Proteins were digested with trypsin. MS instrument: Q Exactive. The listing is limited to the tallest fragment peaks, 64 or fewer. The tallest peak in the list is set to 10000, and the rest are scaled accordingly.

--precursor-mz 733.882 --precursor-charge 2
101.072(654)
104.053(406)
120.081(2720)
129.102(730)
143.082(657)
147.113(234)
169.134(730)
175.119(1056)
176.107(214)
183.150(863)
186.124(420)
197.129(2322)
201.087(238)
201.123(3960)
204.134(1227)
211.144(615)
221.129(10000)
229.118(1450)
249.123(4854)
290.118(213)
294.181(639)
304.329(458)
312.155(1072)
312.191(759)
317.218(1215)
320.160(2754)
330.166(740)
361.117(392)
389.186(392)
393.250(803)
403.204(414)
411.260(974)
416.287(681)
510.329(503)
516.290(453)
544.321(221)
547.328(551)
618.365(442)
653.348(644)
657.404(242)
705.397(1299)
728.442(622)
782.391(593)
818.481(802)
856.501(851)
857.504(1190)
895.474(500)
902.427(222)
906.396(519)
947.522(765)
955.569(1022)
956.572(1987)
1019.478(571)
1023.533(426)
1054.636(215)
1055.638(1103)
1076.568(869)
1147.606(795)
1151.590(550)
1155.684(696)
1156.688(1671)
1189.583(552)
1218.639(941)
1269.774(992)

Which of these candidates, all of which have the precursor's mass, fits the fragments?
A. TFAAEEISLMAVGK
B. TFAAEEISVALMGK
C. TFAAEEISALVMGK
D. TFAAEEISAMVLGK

D.

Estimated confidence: 99%
Peak identities: y1 147.113, y2 204.134, y3 317.218, y4 416.287, y5 547.328, y6 618.365, y7 705.397, y8 818.481, y9 947.522, y10 1076.568, y11 1147.606, y12 1218.639, b2 249.123, b3 320.160, y1-H2O 129.102, y2-H2O 186.124, b9-H2O 902.427, a2 221.129, internal-AA 143.082, internal-AE 201.087, internal-IS 201.123, internal-SAM 290.118, internal-EIS-H2O 312.155, internal-EIS 330.166, internal-SAMV 389.186, internal-ISAM 403.204, immonium M 104.053, immonium F 120.081